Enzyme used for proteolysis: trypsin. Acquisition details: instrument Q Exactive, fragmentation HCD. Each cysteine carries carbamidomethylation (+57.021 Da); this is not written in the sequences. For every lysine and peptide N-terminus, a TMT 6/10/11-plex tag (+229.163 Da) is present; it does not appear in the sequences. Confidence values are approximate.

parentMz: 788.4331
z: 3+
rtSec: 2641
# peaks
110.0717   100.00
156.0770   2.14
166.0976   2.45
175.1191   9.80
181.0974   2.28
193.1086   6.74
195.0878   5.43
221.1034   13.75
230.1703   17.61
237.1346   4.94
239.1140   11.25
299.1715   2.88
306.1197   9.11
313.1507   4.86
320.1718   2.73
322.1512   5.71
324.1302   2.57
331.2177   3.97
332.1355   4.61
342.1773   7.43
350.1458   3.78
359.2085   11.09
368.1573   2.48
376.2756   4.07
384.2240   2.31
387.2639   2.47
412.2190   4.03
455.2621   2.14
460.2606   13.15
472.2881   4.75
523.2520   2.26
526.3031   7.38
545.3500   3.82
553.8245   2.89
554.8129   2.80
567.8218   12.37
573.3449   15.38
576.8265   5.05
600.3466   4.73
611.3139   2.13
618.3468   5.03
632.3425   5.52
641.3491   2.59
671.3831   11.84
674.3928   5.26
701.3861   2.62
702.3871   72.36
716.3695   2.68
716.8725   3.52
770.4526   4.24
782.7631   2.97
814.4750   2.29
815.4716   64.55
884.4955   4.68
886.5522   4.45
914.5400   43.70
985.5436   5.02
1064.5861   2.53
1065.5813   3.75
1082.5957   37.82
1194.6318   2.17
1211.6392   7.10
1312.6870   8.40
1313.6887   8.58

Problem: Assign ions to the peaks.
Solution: 175.1191: y1+ | 472.2881: y4+ | 600.3466: y5+ | 671.3831: y6+ | 770.4526: y7+ | 884.4955: y8+ | 985.5436: y9+ | 1082.5957: y10+ | 1211.6392: y11+ | 1312.6870: y12+ | 460.2606: b2+ | 573.3449: b3+ | 702.3871: b4+ | 815.4716: b5+ | 914.5400: b6+ | 526.3031: b7++ | 576.8265: b8++ | 641.3491: b9++ | 342.1773: y3-NH3+ | 455.2621: y4-NH3+ | 1064.5861: y10-H2O+ | 716.3695: y13-H2O++ | 567.8218: b8-H2O++ | 632.3425: b9-H2O++ | 331.2177: a1+ | 545.3500: a3+ | 674.3928: a4+ | 221.1034: int(HT-H2O) | 237.1346: int(VH) | 239.1140: int(HT) | 299.1715: int(VAQ) | 313.1507: int(PTN) | 350.1458: int(HTE-H2O) | 368.1573: int(HTE) | 412.2190: int(PTNV) | 611.3139: int(PTNVAQ) | 110.0717: imm(H) | 230.1703: whole tag | 716.8725: y13-H2O++ isotope | 1313.6887: y12+ isotope

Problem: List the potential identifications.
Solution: ETIELVHTEPTNVAQLPSR
Probability: 95%

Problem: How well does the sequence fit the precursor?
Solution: From the calculated m/z, 788.4305, an error of +3.4 ppm follows.

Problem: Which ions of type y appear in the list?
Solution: y1, y4, y5, y6, y7, y8, y9, y10, y11 and y12.